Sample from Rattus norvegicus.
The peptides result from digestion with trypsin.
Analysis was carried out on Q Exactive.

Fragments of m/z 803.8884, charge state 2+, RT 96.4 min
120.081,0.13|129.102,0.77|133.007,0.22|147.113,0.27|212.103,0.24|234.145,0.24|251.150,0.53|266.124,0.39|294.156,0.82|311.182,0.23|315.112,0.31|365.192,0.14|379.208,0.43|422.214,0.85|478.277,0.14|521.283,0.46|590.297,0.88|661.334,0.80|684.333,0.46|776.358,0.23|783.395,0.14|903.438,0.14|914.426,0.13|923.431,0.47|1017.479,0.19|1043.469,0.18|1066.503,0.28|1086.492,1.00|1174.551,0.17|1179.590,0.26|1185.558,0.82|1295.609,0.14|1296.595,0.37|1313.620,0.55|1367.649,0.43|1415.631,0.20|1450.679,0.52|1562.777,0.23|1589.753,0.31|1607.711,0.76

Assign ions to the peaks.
{"1086.492": "y9", "590.297": "y5", "422.214": "b3", "1185.558": "y10", "294.156": "b2", "661.334": "y6", "129.102": "a1", "1313.620": "y11", "1450.679": "y12", "923.431": "y8", "521.283": "b4", "266.124": "int. HQ", "1296.595": "y11-NH3", "147.113": "y1", "776.358": "y7", "1017.479": "b8", "1295.609": "y11-H2O", "365.192": "int. HQV", "120.081": "imm. F"}

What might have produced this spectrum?
(+43.01)-LHQVYFDAPSC(+57.02)VK (prob. 0.85) / other (prob. 0.15)

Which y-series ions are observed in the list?
y1, y5, y6, y7, y8, y9, y10, y11 and y12.

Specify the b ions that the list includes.
b2, b3, b4 and b8.

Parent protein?
Synaptophysin (Syp, P07825), residues 71 to 83.

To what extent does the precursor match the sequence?
The error is +0.8 ppm relative to the theoretical m/z of 803.8878.